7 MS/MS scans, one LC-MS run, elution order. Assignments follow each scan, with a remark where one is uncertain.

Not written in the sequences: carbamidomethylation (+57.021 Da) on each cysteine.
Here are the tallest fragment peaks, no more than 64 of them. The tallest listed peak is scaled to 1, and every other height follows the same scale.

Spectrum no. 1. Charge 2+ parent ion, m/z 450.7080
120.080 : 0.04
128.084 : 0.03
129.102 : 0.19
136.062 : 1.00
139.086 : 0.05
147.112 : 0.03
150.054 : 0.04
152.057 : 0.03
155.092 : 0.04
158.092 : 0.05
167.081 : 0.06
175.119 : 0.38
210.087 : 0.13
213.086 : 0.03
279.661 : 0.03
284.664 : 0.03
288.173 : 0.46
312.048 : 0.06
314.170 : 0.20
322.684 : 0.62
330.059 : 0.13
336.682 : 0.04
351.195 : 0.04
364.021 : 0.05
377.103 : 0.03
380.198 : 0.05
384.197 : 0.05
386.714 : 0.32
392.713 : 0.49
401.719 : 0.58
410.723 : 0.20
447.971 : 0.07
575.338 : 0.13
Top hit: no confident match
Precursor neutral mass: 899.401 Da

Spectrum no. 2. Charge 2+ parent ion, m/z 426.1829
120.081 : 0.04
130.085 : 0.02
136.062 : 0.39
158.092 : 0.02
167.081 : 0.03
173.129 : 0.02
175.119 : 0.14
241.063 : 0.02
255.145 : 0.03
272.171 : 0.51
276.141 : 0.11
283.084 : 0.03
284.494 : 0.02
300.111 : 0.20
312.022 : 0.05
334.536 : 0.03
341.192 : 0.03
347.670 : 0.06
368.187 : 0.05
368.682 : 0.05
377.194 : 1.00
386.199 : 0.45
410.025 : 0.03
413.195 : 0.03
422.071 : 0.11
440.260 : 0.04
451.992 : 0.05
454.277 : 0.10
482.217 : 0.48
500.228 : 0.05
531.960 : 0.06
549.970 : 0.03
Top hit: no reliable match
Precursor neutral mass: 850.351 Da

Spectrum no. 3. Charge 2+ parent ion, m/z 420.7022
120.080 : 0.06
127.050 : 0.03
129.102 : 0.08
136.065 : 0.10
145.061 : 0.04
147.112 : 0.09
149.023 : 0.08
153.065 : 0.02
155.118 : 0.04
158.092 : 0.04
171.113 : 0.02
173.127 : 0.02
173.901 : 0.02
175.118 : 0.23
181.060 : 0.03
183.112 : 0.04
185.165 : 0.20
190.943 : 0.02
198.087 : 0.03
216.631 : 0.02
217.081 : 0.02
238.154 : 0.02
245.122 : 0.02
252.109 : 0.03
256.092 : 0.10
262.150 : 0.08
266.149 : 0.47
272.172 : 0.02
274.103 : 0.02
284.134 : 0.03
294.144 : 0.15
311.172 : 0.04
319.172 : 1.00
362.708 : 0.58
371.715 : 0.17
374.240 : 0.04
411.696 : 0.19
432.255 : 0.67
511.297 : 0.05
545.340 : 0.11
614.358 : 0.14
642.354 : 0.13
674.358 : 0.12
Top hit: QS(ph)LLGSR
Estimated confidence: 98%
PTMs: phosphorylation on S2; Molecular formula: C31H58N11O14P; Intensity explained: 52%; Species: Homo sapiens; Precursor neutral mass: 839.390 Da
Peak annotations: 127.050 (internal GS-H2O); 145.061 (internal GS); 158.092 (y1-NH3); 171.113 (internal LG); 175.118 (y1); 198.087 (b2-H3PO4); 216.631 (y4^2+); 245.122 (y2-NH3); 262.150 (y2); 311.172 (b3-H3PO4); 319.172 (y3); 371.715 (p-H3PO4^2+); 411.696 (p-H2O^2+); 432.255 (y4); 545.340 (y5); 614.358 (y6-H3PO4)

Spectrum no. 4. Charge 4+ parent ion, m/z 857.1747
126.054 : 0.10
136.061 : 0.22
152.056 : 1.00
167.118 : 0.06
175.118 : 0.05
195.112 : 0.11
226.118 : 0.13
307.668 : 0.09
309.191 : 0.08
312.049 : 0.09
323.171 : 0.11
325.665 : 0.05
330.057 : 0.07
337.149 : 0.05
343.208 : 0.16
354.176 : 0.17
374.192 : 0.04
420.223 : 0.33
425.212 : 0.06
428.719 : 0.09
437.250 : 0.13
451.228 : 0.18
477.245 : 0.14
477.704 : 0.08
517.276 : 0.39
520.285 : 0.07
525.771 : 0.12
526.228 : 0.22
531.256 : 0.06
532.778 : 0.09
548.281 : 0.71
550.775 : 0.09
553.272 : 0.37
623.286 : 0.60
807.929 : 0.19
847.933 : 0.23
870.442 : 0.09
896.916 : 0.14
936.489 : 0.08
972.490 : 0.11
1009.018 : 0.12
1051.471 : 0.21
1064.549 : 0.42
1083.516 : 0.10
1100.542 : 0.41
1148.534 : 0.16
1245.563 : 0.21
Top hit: unidentified
Precursor neutral mass: 3424.670 Da

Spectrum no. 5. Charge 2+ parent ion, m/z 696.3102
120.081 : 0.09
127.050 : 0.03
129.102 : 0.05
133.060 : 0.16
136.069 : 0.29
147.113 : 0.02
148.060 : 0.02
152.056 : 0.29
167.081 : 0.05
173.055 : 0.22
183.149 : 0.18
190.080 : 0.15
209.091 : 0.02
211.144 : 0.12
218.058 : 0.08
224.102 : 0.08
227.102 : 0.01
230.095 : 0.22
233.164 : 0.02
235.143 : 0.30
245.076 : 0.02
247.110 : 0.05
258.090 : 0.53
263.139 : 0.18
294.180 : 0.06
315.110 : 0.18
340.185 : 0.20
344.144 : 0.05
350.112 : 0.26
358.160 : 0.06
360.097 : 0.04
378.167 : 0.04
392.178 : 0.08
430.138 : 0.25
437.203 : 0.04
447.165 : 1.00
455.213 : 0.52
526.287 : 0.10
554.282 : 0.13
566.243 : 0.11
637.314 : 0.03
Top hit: not identified
Precursor neutral mass: 1390.606 Da

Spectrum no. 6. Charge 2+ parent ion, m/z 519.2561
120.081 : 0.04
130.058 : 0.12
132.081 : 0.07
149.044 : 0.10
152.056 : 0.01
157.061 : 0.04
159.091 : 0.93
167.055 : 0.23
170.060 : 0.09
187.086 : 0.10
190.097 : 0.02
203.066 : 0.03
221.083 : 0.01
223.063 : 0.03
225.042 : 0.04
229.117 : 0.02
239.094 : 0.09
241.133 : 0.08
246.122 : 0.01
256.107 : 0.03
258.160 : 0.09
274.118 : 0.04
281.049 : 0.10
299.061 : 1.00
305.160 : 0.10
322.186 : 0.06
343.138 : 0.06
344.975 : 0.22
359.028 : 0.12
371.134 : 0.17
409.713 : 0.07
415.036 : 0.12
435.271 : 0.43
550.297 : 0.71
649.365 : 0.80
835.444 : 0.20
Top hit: none found
Precursor neutral mass: 1036.498 Da

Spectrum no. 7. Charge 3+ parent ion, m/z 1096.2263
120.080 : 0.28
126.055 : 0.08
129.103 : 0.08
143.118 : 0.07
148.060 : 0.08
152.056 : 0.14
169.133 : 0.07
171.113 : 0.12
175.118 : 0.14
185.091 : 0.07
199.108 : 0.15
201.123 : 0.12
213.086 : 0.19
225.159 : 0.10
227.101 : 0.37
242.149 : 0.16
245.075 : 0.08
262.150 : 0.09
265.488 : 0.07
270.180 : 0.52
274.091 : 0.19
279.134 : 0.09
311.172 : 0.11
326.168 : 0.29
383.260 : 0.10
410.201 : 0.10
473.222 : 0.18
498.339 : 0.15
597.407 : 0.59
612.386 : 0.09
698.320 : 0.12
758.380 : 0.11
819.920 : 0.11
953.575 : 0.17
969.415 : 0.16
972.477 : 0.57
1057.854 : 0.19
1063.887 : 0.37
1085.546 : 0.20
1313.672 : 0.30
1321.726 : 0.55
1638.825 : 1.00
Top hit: no peptide assigned
Precursor neutral mass: 3285.657 Da

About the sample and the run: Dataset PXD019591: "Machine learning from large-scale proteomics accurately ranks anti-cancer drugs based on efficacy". Taxonomy: Homo sapiens. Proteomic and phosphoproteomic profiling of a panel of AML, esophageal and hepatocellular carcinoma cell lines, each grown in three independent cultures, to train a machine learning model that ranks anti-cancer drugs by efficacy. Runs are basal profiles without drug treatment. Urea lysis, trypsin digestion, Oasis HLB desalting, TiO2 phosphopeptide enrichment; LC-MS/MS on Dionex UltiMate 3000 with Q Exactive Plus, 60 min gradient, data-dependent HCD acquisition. Experimental condition: material: cancer cell line. Proteolytic enzyme: trypsin. MS used: Q Exactive Plus.